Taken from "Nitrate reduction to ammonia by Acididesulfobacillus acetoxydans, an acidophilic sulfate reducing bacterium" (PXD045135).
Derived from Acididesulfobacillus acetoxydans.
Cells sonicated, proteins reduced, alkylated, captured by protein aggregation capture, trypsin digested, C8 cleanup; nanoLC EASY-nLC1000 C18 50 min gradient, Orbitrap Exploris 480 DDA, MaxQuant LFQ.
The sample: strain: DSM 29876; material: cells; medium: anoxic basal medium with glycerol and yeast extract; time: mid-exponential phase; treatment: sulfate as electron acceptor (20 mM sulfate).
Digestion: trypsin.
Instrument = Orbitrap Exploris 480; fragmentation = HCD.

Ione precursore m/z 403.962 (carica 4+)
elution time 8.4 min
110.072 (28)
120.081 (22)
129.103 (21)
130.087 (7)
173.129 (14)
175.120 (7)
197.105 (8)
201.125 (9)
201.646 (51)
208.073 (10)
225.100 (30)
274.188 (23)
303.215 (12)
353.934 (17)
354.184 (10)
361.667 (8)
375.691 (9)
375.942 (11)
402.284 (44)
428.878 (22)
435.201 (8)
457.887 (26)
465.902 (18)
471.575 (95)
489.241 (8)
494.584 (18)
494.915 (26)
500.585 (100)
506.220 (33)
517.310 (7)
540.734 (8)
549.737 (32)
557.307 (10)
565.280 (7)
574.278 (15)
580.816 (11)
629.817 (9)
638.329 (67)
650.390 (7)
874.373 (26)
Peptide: ISHDRPEFNDVRK
Confidence: confident
Formula: C69H109N23O22
Monoisotopic mass: 1611.8118 Da
Share of listed intensity explained: 66%
Bond coverage: 7 of 12
Protein match: UPF0229 protein ABC1477 (DEACI_1901, A0A8S0XWT2)
Measured neutral mass: 1611.819 Da
Order taken from the database: R5-N9, R12-K13
Interpreted peaks: 303.22 y(2) | 402.28 y(3) | 201.65 y(3)²⁺ | 517.31 y(4) | 580.82 y(9)²⁺ | 638.33 y(10)²⁺ | 471.58 y(11)³⁺ | 353.93 y(11)⁴⁺ | 500.59 y(12)³⁺ | 375.69 y(12)⁴⁺ | 201.13 b(2) | 129.10 y(1)-H2O | 130.09 y(1)-NH3 | 629.82 y(10)-NH3²⁺ | 435.20 b(4)-H2O | 173.13 a(2) | 197.11 int. SH-CO | 225.10 int. SH | 110.07 Imm-H | 120.08 Imm-F | 354.18 y(11)⁴⁺+i | 375.94 y(12)⁴⁺+i